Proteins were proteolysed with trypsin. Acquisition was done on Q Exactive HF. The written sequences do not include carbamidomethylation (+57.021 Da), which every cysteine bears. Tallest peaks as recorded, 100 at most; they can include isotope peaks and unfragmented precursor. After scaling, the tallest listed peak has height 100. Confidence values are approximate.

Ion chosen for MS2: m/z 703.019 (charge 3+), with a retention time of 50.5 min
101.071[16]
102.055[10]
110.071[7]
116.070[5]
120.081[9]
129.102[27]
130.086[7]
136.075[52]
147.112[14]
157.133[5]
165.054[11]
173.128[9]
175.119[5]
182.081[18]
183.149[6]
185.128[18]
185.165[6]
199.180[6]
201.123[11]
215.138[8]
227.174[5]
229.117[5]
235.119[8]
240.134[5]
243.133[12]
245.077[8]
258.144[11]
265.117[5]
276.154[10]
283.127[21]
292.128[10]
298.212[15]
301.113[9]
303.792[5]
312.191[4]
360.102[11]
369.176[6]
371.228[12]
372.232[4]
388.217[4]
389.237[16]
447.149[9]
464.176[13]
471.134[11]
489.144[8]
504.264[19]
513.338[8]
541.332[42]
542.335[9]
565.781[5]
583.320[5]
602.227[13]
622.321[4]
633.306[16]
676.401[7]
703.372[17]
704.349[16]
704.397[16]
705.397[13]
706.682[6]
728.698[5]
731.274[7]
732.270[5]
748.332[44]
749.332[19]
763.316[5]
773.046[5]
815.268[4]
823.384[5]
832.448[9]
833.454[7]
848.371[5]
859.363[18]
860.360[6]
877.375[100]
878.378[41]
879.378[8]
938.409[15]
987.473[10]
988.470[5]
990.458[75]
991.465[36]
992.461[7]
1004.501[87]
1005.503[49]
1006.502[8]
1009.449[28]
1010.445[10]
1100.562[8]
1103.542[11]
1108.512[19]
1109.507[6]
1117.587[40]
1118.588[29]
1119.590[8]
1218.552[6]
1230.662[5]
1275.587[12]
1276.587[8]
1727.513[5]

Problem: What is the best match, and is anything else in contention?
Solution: KIEGLYQGDIIEDEDLEK
Probability correct: 99%

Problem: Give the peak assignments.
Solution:
101.071	imm(Q)
102.055	imm(E)
129.102	y1-18
130.086	y1-17
136.075	imm(Y)
147.112	y1
199.180	int II-28
201.123	int DI-28
215.138	int IE-28
227.174	int II
229.117	int DI
243.133	int IE
245.077	int ED
258.144	y2-18
276.154	y2
292.128	int YQ
301.113	int QGD
360.102	int DED
371.228	b3
372.232	b3 13C
389.237	y3
464.176	int YQGD
489.144	int EDED
504.264	y4
513.338	a5
541.332	b5
542.335	b5 13C
633.306	y5
748.332	y6
749.332	y6 13C
832.448	b7
833.454	b7 13C
859.363	y7-18
860.360	y7-18 13C
877.375	y7
878.378	y7 13C
879.378	y7 13C2
987.473	b9-17
988.470	b9-17 13C
990.458	y8
991.465	y8 13C
992.461	y8 13C2
1004.501	b9
1005.503	b9 13C
1006.502	b9 13C2
1100.562	b10-17
1103.542	y9
1117.587	b10
1118.588	b10 13C
1119.590	b10 13C2
1230.662	b11
1275.587	y11
1276.587	y11 13C

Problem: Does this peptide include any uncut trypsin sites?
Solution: 1, located after K1.

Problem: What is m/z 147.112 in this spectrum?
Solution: m/z: 147.112 | Ion: y1 | Description: the last residue (K), charge 1+

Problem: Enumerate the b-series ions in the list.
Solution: b3, b5, b7, b9, b10 and b11.

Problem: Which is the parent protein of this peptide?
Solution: Metalloendopeptidase (LOC116295106, A0A6P8HTF8, Actinia tenebrosa), residues 36 to 53.